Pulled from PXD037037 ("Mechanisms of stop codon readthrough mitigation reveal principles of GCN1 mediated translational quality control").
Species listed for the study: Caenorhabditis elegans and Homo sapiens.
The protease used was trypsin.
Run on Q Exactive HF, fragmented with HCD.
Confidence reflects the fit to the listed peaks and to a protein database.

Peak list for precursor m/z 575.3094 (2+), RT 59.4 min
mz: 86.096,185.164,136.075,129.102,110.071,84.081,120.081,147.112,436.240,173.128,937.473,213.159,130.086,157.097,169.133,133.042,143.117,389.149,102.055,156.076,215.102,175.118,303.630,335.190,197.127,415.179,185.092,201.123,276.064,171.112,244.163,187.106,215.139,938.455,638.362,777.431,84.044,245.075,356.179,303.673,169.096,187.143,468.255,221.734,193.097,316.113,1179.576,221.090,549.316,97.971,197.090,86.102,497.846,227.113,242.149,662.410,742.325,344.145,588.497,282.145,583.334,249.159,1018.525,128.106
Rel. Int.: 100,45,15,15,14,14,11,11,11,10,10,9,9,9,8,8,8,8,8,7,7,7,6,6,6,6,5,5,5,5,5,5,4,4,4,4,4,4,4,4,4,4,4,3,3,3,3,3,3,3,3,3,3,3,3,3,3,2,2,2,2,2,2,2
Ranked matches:
* LVC[Carbamidomethyl]DLITSTK (0.99)
Modified residues: carbamidomethylation on C3
Formula: C49H88N12O17S
Matched intensity: 55%
Backbone bonds with an ion: 7 of 9
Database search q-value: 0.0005
Protein match: Inositol 1,4,5-trisphosphate-gated calcium channel ITPR3 (ITPR3, Q14573)
Location: 1736-1745
Observed mass: 1148.604 Da
Order not fixed by the main ion series: L1-V2, S8-T9
Annotated peaks:
- 84.081: immonium K-NH3
- 86.096: immonium L/I
- 129.102: y1-H2O
- 130.086: y1-NH3
- 133.042: immonium C(cam)
- 147.112: y1
- 185.164: a2
- 187.143: int IT-CO
- 197.127: int IT-H2O
- 213.159: b2
- 215.139: int IT
- 276.064: int C[Carbamidomethyl]D
- 335.190: y3
- 389.149: int C[Carbamidomethyl]DL
- 436.240: y4
- 549.316: y5
- 662.410: y6
- 777.431: y7
- 937.473: y8
- 1018.525: y9-H2O